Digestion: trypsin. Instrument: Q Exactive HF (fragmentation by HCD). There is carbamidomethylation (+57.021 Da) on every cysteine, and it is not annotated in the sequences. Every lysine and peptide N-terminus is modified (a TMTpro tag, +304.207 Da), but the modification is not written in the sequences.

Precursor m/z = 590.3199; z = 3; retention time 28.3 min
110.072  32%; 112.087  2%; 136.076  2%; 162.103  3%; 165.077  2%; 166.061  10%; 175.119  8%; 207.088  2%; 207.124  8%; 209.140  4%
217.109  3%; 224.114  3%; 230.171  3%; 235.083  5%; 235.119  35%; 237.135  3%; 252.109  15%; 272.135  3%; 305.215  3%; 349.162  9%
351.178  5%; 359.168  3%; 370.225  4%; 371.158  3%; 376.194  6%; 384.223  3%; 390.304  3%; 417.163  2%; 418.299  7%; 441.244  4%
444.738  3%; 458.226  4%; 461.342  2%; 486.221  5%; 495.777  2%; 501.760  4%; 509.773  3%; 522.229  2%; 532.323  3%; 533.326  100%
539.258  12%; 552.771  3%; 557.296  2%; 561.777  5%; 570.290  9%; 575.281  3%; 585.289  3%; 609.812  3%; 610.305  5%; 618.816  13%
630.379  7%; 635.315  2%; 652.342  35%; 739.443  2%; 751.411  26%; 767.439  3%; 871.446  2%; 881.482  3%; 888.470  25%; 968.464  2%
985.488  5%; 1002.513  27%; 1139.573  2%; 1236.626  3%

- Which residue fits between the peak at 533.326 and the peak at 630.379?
  The separation is 97.053, consistent with proline (P) at residue mass 97.053.

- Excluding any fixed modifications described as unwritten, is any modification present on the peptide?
  Nope.

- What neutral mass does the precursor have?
  The neutral mass is 1767.938 Da, from (m/z − 1.00728) × 3.

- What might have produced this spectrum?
  1) LDPHNHVLYSNR, 99%

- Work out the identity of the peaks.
  110.072 [Imm-H], 112.087 [Imm-R-NH3], 136.076 [Imm-Y], 175.119 [y1], 207.124 [PH-CO internal], 209.140 [HV-CO internal], 224.114 [HN-CO internal], 235.119 [PH internal], 237.135 [HV internal], 252.109 [HN internal], 272.135 [y2-NH3], 305.215 [whole tag], 349.162 [PHN internal], 351.178 [NHV internal], 359.168 [y3-NH3], 376.194 [y3], 384.223 [b4++], 390.304 [a1], 418.299 [b1], 441.244 [b5++], 444.738 [y7++], 486.221 [PHNH internal], 501.760 [y8++], 509.773 [b6++], 522.229 [y4-NH3], 533.326 [b2], 539.258 [y4], 561.777 [y9-NH3++], 570.290 [y9++], 585.289 [PHNHV internal], 609.812 [y10-H2O++], 610.305 [y10-NH3++], 618.816 [y10++], 630.379 [b3], 635.315 [y5-NH3], 652.342 [y5], 739.443 [a4], 751.411 [y6], 767.439 [b4], 871.446 [y7-NH3], 881.482 [b5], 888.470 [y7], 985.488 [y8-NH3], 1002.513 [y8], 1139.573 [y9], 1236.626 [y10]